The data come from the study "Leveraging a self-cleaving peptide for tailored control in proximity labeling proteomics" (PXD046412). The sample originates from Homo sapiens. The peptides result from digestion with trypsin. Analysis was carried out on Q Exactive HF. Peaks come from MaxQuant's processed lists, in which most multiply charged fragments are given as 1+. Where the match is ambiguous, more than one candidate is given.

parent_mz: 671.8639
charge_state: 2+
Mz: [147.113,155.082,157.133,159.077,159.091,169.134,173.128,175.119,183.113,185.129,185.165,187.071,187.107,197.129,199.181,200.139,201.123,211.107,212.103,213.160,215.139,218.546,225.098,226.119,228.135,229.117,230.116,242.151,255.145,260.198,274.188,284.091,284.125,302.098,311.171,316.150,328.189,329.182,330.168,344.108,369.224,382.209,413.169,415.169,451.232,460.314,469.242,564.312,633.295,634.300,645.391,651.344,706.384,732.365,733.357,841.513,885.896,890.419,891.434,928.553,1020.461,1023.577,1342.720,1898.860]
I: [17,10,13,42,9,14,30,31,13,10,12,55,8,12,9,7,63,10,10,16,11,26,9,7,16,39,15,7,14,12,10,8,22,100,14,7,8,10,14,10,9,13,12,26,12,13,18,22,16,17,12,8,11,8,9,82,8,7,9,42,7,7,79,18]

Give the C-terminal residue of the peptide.
K = lysine.

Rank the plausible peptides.
DADLSPVNASIIK
How sure: very high, 99%

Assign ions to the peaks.
y1 +K (147.113), y2 +I (260.198), y4 +SI (460.314), y6 +NA (645.391), y8 +PV (841.513), y9 +S (928.553), b2 +DA (187.071), b3 +D (302.098), b3-H2O (284.091), a2 (159.077), precursor (1342.720), int PVN (311.171), int DLS (316.150), int PVNA (382.209), int PVNAS (469.242)

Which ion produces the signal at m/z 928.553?
The signal at m/z 928.553 is annotated y9: the last 9 residues (SPVNASIIK), charge 1+.

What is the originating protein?
Multiple PDZ domain protein (MPDZ, O75970), residues 479 to 491.

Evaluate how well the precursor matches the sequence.
Computed m/z 671.8643, giving -0.6 ppm error.